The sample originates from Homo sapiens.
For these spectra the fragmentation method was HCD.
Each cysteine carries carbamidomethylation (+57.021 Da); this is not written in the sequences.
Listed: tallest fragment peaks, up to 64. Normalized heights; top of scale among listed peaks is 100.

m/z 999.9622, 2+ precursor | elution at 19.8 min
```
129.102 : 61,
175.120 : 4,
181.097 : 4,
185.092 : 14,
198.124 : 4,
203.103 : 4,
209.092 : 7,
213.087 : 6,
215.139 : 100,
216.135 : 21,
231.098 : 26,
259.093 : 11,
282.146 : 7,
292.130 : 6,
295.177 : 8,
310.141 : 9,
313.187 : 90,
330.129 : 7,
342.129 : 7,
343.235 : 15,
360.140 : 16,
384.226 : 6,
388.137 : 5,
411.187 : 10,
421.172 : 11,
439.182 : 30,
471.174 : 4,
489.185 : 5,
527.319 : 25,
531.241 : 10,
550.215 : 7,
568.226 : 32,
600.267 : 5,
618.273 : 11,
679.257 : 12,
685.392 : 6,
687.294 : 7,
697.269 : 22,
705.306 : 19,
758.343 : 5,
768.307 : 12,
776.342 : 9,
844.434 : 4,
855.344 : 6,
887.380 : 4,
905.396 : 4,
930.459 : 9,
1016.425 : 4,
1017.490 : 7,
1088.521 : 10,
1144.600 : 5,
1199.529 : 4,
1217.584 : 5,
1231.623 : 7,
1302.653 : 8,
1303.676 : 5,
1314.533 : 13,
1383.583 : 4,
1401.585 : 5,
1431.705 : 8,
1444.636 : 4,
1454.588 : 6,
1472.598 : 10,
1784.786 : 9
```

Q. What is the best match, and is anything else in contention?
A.
- (-17.03)-QPTEEEASSKEDSAPSKPV (confidence 0.99)

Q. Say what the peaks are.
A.
a2	181.097
int(PS)	185.092
int(SK-H2O)	198.124
int(TE-CO)	203.103
b2	209.092
int(TE-H2O)	213.087
y2	215.139
int(SK)	216.135
int(TE)	231.098
int(EE)	259.093
a3	282.146
b3-H2O	292.130
int(PSK-H2O)	295.177
b3	310.141
int(PSK)	313.187
int(EEA)	330.129
int(TEE-H2O)	342.129
y3	343.235
int(TEE)	360.140
int(APSK)	384.226
int(EEE)	388.137
a4	411.187
b4-H2O	421.172
b4	439.182
int(TEEE)	489.185
y5	527.319
b5-H2O	550.215
b5	568.226
b11²⁺	600.267
b6-H2O	679.257
y7	685.392
b6	697.269
b7	768.307
b8	855.344
y11	1144.600
y12	1231.623
y13	1302.653
b12	1314.533
b13	1401.585
y14	1431.705
b14-H2O	1454.588
b14	1472.598
b17	1784.786

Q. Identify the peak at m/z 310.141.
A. That's b3 at m/z 310.141, in other words the first 3 residues (QPT), charge 1+.

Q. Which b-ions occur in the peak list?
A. b2, b3, b4, b5, b6, b7, b8, b11, b12, b13, b14 and b17.